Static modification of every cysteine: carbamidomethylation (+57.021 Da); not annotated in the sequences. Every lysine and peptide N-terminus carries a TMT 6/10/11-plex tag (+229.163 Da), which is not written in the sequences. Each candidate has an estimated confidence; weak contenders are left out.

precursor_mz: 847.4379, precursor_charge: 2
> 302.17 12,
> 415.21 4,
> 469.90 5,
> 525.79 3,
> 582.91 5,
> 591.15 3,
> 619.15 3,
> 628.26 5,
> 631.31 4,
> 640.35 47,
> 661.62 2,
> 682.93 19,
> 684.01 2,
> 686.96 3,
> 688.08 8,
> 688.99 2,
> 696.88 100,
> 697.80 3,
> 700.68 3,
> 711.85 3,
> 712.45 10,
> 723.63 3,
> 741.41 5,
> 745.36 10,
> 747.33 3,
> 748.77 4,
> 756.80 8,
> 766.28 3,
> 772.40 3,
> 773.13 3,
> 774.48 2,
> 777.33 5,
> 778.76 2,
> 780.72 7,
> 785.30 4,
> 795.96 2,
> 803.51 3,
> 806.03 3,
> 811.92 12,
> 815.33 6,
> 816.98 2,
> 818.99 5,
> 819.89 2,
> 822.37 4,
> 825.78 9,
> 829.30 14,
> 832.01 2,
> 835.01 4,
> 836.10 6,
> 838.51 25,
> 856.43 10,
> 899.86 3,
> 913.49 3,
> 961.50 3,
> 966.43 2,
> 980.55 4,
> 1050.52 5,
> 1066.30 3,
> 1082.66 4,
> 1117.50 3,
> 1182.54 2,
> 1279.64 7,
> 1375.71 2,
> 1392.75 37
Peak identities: y2 at 302.17, y3 at 415.21, b4 at 628.26, b5 at 741.41, b6 at 856.43, b7 at 913.49, b8 at 1050.52, b10 at 1279.64, b10(2+) at 640.35, b11 at 1392.75, b11(2+) at 696.88, b12(2+) at 745.36, b11-17 at 1375.71
Suggested sequence: TTPVIDGHNDLPW
Confidence: 0.99
Also possible: none close
Modifications: only the fixed ones; Formula: C74[13C]4H117N18[15N]O23; Monoisotopic mass: 1692.8674 Da; Precursor mass error: -3.6 ppm; Share of listed intensity explained: 50%; Bonds covered: 8 of 12; Source protein: Dipeptidase 1 (Dpep1, P31430); Taxon: Rattus norvegicus; Neutral mass: 1692.861 Da; Specificity: one end was not made by the enzyme

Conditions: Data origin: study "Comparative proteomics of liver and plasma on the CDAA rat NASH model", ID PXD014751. Sampled organism(s): Rattus norvegicus. Experimental condition: strain: Han Wistar (RjHan:WI); time: 12 weeks on diet; diet: CDAA and CSAA animals mixed in one TMT plex. The peptides come from proteins digested with trypsin. For these measurements the instrument was Orbitrap Fusion Lumos and fragmentation was done by CID. Fragment m/z values are accurate only to about 0.5.